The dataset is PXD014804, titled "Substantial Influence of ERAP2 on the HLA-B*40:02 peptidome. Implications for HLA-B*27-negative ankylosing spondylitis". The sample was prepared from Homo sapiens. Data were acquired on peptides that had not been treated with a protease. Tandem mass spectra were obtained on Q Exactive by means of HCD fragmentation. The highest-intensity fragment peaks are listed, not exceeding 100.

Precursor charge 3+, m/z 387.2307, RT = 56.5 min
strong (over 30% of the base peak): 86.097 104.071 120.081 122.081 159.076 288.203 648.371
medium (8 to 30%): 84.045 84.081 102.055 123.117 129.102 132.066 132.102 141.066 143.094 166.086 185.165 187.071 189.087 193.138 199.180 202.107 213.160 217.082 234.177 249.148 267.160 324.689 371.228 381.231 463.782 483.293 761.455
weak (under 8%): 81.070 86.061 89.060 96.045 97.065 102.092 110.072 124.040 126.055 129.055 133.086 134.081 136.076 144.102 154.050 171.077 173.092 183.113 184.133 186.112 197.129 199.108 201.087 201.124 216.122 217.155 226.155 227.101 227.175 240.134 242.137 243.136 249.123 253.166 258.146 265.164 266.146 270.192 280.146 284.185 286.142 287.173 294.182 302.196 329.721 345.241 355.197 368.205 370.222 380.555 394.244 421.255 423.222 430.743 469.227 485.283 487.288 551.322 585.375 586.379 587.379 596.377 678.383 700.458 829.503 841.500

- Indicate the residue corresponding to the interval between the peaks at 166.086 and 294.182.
  With a residue mass of 128.095, lysine (K) matches the gap of 128.096.

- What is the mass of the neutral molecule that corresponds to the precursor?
  1158.670 Da, from (m/z − 1.00728) × 3.

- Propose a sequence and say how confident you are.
  GEVIIPKEKF
Confidence: 0.99

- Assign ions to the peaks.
  166.086 is y1, 294.182 is y2, 423.222 is y3, 551.322 is y4, 648.371 is y5, 324.689 is y5^2, 761.455 is y6, 381.231 is y6^2, 187.071 is b2, 286.142 is b3, 267.160 is y4-H2O^2, 159.076 is a2, 258.146 is a3, 355.197 is int PKE, 483.293 is int PKEK, 84.045 is Imm-E-H2O, 84.081 is Imm-K-NH3, 86.097 is Imm-L/I, 102.055 is Imm-E, 120.081 is Imm-F

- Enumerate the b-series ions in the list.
  b2 and b3.

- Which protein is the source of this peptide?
  N-acetyllactosaminide beta-1,3-N-acetylglucosaminyltransferase 2 (B3GNT2, Q9NY97), residues 39 to 48.

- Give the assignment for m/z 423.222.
  For m/z 423.222, the assignment is y3: the last 3 residues (EKF), charge 1+.

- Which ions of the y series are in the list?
  y1, y2, y3, y4, y5 and y6.